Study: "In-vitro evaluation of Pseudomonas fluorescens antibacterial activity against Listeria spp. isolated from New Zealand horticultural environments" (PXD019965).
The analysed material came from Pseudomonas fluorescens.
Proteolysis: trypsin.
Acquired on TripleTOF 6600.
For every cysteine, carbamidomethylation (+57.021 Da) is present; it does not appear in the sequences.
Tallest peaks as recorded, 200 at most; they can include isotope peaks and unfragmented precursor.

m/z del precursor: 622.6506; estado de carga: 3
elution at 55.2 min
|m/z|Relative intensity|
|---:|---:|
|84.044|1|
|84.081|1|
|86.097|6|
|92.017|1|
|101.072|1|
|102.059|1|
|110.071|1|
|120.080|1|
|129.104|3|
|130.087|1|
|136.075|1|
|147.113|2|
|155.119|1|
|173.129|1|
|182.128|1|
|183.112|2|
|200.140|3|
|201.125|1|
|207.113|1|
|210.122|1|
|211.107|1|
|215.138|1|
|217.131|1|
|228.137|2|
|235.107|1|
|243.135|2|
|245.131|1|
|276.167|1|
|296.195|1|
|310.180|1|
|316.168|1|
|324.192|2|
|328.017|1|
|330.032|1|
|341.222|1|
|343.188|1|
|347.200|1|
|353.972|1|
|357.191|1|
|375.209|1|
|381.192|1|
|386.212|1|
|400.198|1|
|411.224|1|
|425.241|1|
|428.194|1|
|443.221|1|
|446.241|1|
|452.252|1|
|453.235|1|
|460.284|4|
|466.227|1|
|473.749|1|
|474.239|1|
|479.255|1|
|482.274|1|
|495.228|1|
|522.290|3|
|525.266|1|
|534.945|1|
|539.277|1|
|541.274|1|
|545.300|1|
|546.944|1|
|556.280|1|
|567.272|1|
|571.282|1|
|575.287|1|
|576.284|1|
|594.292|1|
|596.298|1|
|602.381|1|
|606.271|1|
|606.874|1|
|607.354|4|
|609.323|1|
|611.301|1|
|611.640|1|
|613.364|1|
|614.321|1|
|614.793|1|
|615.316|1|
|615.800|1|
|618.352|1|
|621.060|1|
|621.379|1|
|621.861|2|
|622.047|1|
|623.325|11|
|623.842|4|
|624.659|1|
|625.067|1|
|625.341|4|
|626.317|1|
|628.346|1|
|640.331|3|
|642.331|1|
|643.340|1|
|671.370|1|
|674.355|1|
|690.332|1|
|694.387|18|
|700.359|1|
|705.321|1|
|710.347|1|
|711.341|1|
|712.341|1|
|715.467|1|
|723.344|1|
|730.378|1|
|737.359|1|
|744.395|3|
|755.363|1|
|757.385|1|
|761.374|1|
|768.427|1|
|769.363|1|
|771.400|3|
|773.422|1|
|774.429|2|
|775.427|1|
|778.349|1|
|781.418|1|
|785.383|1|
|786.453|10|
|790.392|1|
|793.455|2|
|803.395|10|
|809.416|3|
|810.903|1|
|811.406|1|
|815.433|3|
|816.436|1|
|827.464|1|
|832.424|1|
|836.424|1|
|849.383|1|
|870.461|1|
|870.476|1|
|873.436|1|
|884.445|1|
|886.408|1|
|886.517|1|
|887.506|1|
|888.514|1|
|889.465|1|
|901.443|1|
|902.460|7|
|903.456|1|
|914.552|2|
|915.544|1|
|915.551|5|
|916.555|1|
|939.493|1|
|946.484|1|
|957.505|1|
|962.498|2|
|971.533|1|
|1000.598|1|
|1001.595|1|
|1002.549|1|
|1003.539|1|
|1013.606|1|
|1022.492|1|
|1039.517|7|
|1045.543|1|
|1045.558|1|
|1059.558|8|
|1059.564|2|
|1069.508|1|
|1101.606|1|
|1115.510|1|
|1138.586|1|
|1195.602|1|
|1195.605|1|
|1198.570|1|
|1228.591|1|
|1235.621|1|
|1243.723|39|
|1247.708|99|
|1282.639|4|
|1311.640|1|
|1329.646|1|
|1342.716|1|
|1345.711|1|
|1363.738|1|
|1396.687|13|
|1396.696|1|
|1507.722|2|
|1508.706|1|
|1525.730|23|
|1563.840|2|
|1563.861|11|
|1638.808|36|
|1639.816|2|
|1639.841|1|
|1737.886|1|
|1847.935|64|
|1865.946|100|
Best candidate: QVLENSGVHVYTGATYK, 99%
Calculated mass: 1864.9319 Da; Mass error: -1.0 ppm; Matched intensity: 40%; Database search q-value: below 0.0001
Interpreted peaks: 84.044 -> immonium E-H2O; 84.081 -> immonium K-NH3; 86.097 -> immonium L/I; 101.072 -> a1; 110.071 -> immonium H; 129.104 -> y1-H2O; 130.087 -> y1-NH3; 136.075 -> immonium Y; 147.113 -> y1; 200.140 -> a2; 210.122 -> b2-H2O; 211.107 -> b2-NH3; 228.137 -> b2; 310.180 -> y2; 324.192 -> b3-NH3; 341.222 -> b3; 400.198 -> internal HVY; 411.224 -> y3; 443.221 -> y8-NH3 2+; 452.252 -> b4-H2O; 453.235 -> b4-NH3; 473.749 -> b9-H2O 2+; 474.239 -> b9-NH3 2+; 539.277 -> y5; 546.944 -> y15 3+; 567.272 -> b5-NH3; 640.331 -> y6; 690.332 -> y13-NH3 2+; 710.347 -> b7-H2O; 711.341 -> b7-NH3; 712.341 -> b7-NH3 isotope; 785.383 -> y7-H2O; 803.395 -> y7; 809.416 -> b8-H2O; 810.903 -> y15-H2O 2+; 811.406 -> y15-NH3 2+; 884.445 -> y8-H2O; 902.460 -> y8; 903.456 -> y8 isotope; 946.484 -> b9-H2O; 1022.492 -> y9-NH3; 1039.517 -> y9; 1045.543 -> b10-H2O; 1138.586 -> y10; 1195.605 -> y11; 1282.639 -> y12; 1396.687 -> y13; 1507.722 -> y14-H2O; 1508.706 -> y14-NH3; 1525.730 -> y14; 1638.808 -> y15; 1639.816 -> y15 isotope; 1737.886 -> y16; 1865.946 -> parent